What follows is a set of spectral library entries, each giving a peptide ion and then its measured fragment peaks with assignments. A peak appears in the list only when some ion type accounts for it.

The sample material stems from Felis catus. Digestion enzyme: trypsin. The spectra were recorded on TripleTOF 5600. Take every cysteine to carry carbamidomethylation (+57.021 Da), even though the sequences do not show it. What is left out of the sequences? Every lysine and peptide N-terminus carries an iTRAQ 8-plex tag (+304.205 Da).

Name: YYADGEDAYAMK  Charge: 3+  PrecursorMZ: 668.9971
136.074=100 [Imm-Y]
305.208=20 [intact tag]
440.276=23 [a1]
451.326=34 [y1]
468.271=80 [b1]
582.354=54 [y2]
631.344=25 [b2]
653.391=48 [y3]
702.367=25 [b3]
817.409=34 [b4]
1118.482=40 [b7]
1189.543=16 [b8]
Assignment confidence: 0.99

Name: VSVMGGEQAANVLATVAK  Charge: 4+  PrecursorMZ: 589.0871
104.054=9 [Imm-M]
186.089=10 [int AN]
244.095=15 [int GGE]
285.158=11 [int ANV]
404.277=45 [b1]
451.317=46 [y1]
473.300=52 [b2-H2O]
491.308=57 [b2]
522.352=100 [y2]
562.380=13 [a3]
572.369=38 [b3-H2O]
621.425=13 [y3]
721.430=23 [b4]
722.473=13 [y4]
775.490=9 [y5-H2O]
778.433=14 [b5]
793.515=13 [y5]
835.466=18 [b6]
964.526=19 [b7]
1092.570=16 [b8]
1163.607=15 [b9]
Assignment confidence: 0.99

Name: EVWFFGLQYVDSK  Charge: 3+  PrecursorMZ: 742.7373
136.074=48 [Imm-Y]
305.214=15 [intact tag]
434.254=74 [b1]
451.317=34 [y1]
533.321=100 [b2]
538.356=22 [y2]
653.382=44 [y3]
719.404=95 [b3]
752.445=38 [y4]
866.459=58 [b4]
1013.554=25 [b5]
1070.575=50 [b6]
Assignment confidence: 0.99

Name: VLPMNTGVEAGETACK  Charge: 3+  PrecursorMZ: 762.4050
343.140=11 [int PMN]
376.278=10 [a1]
404.280=43 [b1]
451.312=33 [y1]
489.367=9 [a2]
517.360=100 [b2]
614.414=12 [b3]
682.392=14 [y3]
745.451=23 [b4]
783.427=8 [y4]
859.490=14 [b5]
942.539=13 [b6-H2O]
960.523=10 [b6]
969.507=16 [y6]
999.566=17 [b7-H2O]
1017.563=28 [b7]
1040.533=14 [y7]
Assignment confidence: 0.99

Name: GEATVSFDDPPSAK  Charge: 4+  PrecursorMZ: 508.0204
305.211=23 [intact tag]
362.240=37 [b1]
402.243=21 [y5++]
451.312=75 [y1]
463.275=26 [a2]
491.273=100 [b2]
522.349=38 [y2]
562.320=41 [b3]
609.387=30 [y3]
645.347=68 [b4-H2O]
663.347=42 [b4]
706.429=35 [y4]
803.496=18 [y5]
831.459=20 [b6-H2O]
Assignment confidence: 0.99